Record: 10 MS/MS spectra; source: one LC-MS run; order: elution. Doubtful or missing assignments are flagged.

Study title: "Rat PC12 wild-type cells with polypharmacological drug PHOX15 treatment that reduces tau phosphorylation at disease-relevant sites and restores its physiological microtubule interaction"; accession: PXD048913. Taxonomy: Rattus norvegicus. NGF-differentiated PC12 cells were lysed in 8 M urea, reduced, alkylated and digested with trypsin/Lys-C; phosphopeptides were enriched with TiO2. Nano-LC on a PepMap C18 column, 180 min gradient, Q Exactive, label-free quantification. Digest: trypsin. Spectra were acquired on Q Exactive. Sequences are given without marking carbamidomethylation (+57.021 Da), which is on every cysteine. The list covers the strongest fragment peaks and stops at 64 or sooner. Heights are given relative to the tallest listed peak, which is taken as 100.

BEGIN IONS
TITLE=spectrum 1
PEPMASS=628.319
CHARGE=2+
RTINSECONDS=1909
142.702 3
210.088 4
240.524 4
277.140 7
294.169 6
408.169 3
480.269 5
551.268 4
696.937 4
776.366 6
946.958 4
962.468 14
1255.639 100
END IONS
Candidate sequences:
- HRPQAADAHPR	toss-up
Observed mass: 1254.623 Da
Fragment assignments: precursor = 1255.639; y9 = 962.468; b2-NH3 = 277.140; b2 = 294.169; b7 = 776.366; y4 = 480.269

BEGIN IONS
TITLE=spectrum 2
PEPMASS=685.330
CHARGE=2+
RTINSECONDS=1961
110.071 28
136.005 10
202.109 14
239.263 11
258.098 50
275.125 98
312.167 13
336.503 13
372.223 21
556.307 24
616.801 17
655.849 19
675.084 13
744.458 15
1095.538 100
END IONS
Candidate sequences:
- HHPNGTPQEPQK	very likely
Bond coverage: 3 of 11
Observed mass: 1368.645 Da
Fragment assignments: y10 = 1095.538; b2 = 275.125; immonium H = 110.071; y3 = 372.223; y11 2+ = 616.801

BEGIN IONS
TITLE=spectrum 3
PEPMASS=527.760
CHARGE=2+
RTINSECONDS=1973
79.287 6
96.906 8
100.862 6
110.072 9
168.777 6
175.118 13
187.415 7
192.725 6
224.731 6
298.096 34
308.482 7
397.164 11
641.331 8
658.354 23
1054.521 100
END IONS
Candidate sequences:
- CHVPETRR	very likely
Bond coverage: 3 of 7
Observed mass: 1053.505 Da
Fragment assignments: precursor = 1054.521; b2 = 298.096; y5 = 658.354; y1 = 175.118; b3 = 397.164; immonium H = 110.072; y5-NH3 = 641.331

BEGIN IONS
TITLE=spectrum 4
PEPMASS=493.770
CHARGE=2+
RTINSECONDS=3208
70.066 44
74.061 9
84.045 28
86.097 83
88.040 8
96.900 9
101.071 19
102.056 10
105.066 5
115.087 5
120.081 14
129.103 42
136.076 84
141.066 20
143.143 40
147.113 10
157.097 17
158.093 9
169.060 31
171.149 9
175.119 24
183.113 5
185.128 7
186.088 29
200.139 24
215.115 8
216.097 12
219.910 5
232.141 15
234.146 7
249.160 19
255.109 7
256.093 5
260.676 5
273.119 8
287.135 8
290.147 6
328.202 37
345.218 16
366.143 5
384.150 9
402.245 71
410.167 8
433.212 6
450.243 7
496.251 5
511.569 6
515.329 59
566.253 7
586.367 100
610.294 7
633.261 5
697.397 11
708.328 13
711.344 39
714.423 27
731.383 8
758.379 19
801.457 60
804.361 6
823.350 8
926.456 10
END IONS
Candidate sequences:
- ANSQALGLGR	very likely
Bond coverage: 7 of 9
Observed mass: 985.525 Da
Fragment assignments: y6 = 586.367; immonium L/I = 86.097; y4 = 402.245; y8 = 801.457; y5 = 515.329; b2-NH3 = 169.060; b2 = 186.088; immonium Q-NH3 = 84.045; y7 = 714.423; y1 = 175.119; immonium Q = 101.071; y2 = 232.141; int(SQ) = 216.097; y7-NH3 = 697.397; a2 = 158.093; b4-NH3 = 384.150; b3 = 273.119; int(SQA) = 287.135; y2-NH3 = 215.115; b3-H2O = 255.109; int(AL) = 185.128; b3-NH3 = 256.093

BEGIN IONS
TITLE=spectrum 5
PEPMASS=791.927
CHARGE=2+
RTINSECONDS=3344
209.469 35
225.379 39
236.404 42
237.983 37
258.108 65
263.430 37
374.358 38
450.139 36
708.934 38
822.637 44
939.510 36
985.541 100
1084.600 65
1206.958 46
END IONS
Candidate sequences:
- AADLQVQVTREPQK	toss-up
Observed mass: 1581.839 Da
Fragment assignments: y8 = 985.541; y9 = 1084.600; b3 = 258.108

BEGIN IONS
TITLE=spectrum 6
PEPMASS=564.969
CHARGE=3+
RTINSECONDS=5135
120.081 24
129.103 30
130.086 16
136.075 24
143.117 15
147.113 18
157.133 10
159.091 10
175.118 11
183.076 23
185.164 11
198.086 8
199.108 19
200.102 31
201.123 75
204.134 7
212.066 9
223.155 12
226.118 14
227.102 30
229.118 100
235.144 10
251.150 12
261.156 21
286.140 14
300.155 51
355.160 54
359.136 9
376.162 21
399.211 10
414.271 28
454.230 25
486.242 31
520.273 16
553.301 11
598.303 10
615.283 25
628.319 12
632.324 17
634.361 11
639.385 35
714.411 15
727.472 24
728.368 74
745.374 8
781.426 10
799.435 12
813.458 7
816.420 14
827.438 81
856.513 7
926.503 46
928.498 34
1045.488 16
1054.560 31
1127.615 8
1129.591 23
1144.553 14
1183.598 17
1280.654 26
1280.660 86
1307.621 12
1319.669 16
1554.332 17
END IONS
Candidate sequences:
- VEALPEQVVLESHSR	near certain
Bond coverage: 12 of 14
Observed mass: 1691.885 Da
Fragment assignments: b2 = 229.118; y11 = 1280.660; y7 = 827.438; a2 = 201.123; y6 = 728.368; int(PEQ) = 355.160; b3 = 300.155; y8 = 926.503; y4 = 486.242; y9 = 1054.560; int(PE) = 227.102; int(PEQV) = 454.230; y5 = 615.283; int(PE-CO) = 199.108; y10 = 1183.598; y11-NH3 2+ = 632.324; y1 = 175.118; int(PEQVV) = 553.301; y3 = 399.211

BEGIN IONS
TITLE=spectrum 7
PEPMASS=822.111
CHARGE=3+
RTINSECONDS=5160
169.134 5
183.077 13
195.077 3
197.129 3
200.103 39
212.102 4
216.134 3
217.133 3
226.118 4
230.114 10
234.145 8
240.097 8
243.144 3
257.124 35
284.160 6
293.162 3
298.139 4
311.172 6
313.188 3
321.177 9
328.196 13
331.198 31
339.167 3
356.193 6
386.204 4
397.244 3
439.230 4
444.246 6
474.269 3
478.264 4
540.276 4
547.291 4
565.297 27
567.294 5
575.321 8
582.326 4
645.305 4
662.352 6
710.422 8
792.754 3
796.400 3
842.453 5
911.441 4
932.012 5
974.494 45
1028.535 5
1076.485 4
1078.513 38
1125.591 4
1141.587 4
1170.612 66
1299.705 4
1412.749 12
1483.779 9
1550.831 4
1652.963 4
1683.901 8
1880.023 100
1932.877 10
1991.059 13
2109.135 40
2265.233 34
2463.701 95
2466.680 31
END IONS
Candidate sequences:
- AQGVTQPVSLANKPVPSQSPFPSK	near certain
Bond coverage: 15 of 23
Observed mass: 2463.311 Da
Fragment assignments: y18 = 1880.023; y11 = 1170.612; y9 = 974.494; y20 = 2109.135; b2 = 200.103; b3 = 257.124; y22 = 2265.233; y3 = 331.198; y19-NH3 = 1991.059; b2-NH3 = 183.077; a4 = 328.196; y13 = 1412.749; int(TQ) = 230.114; y14 = 1483.779; y5 = 575.321; y2 = 234.145; b3-NH3 = 240.097; y16 = 1683.901; y6 = 662.352; int(PVS) = 284.160; b4 = 356.193; y18-NH3 2+ = 932.012; b6-H2O = 567.294; int(PV-CO) = 169.134; y16 2+ = 842.453; int(QP) = 226.118; int(TQ-H2O) = 212.102; int(PVSLAN) = 582.326; int(QGVT) = 386.204; y8 2+ = 439.230; y4 = 478.264; int(PV) = 197.129; b4-NH3 = 339.167; y2-H2O = 216.134; int(NK) = 243.144; int(PVSL) = 397.244; y3-H2O = 313.188

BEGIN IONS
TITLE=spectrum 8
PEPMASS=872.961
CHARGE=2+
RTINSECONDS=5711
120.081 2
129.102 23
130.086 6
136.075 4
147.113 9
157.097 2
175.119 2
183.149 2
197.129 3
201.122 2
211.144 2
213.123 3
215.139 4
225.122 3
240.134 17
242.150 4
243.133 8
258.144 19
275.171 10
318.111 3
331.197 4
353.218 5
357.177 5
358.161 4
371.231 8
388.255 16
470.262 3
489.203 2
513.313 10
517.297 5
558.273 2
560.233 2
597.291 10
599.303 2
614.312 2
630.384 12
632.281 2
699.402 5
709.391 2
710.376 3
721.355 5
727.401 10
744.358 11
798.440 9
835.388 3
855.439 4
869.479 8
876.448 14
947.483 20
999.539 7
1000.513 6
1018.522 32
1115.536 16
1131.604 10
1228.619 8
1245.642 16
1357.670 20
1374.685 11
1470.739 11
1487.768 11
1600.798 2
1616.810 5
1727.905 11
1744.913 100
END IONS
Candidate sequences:
- KELENLAAMDLELQK	near certain
Bond coverage: 14 of 14
Observed mass: 1743.907 Da
Fragment assignments: precursor = 1744.913; y9 = 1018.522; y1-H2O = 129.102; y8 = 947.483; b12 = 1357.670; b2 = 258.144; b2-H2O = 240.134; y3 = 388.255; b10 = 1115.536; y11 = 1245.642; y7 = 876.448; y5 = 630.384; b13 = 1470.739; y13 = 1487.768; y12 = 1374.685; y2 = 275.171; y10 = 1131.604; b6 = 727.401; b5-NH3 = 597.291; b7 = 798.440; y1 = 147.113; b3 = 371.231; b8 = 869.479; b11 = 1228.619; int(EL) = 243.133; y1-NH3 = 130.086; b9 = 1000.513; y14 = 1616.810; b3-H2O = 353.218; int(LEN) = 357.177; y4 = 517.297; a6 = 699.402; int(DLE) = 358.161; int(LQ) = 242.150; int(EL-CO) = 215.139; b6-NH3 = 710.376; int(EL-H2O) = 225.122; int(LENL) = 470.262; int(AMD) = 318.111; b10 2+ = 558.273; int(MDLE) = 489.203; b5 = 614.312; b6-H2O = 709.391

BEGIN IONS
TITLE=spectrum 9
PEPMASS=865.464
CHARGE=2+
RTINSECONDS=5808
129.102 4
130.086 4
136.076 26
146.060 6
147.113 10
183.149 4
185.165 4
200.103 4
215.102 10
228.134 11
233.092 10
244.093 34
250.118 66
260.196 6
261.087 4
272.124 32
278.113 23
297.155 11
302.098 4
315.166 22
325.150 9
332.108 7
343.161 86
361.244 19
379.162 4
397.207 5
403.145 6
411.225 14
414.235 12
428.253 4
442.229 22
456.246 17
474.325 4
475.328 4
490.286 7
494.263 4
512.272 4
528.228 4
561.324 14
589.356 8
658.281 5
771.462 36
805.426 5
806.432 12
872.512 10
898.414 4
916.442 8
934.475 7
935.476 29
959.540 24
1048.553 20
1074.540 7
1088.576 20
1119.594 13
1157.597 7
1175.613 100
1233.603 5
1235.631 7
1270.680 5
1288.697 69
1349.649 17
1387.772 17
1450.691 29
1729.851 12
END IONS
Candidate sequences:
- VDGAVISESTPIAETIK	near certain
Bond coverage: 14 of 16
Observed mass: 1728.913 Da
Fragment assignments: y11 = 1175.613; b4 = 343.161; y12 = 1288.697; y7 = 771.462; int(DGA) = 244.093; b3 = 272.124; y9 = 959.540; b5 = 442.229; a4 = 315.166; y10 = 1088.576; y3 = 361.244; y13 = 1387.772; int(PIAE) = 411.225; y5 = 561.324; a5 = 414.235; int(GAV) = 228.134; y8 = 872.512; y1 = 147.113; b2 = 215.102; b4-H2O = 325.150; y11-H2O = 1157.597; y4 = 490.286; y2 = 260.196; y12-H2O = 1270.680; y1-NH3 = 130.086; int(PIAET) = 512.272; y1-H2O = 129.102
Apparently also in the isolation window: NYTDDAIETDDLTIK/2 at m/z 863.90, with b2 = 278.113; b3 = 379.162; y4 = 474.325; y5 = 589.356; y7 = 805.426; y8 = 934.475

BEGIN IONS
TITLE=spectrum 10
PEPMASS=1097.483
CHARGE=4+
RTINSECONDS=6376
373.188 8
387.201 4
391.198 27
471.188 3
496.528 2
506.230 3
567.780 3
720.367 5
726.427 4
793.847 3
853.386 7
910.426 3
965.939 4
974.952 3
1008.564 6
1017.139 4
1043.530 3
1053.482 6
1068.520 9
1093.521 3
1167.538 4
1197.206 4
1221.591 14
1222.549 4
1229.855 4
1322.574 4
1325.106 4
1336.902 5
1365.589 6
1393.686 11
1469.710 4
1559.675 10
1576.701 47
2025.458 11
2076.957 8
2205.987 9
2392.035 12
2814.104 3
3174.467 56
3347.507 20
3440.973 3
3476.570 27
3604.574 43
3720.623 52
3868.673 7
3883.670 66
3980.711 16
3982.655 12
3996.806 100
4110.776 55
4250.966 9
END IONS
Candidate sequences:
- NYLNYDEEGDQGRWWQQEEQLEPEESREEVSFPDR	very likely
Bond coverage: 9 of 34
Observed mass: 4385.903 Da
Fragment assignments: y25 = 3174.467; y13 = 1576.701; y29 = 3604.574; b3 = 391.198; y10 = 1221.591; b32-H2O = 3982.655; y13-NH3 = 1559.675; b3-H2O = 373.188; y14 2+ = 853.386; y6 = 720.367; y20-NH3 2+ = 1222.549; y3 = 387.201; y9 2+ = 567.780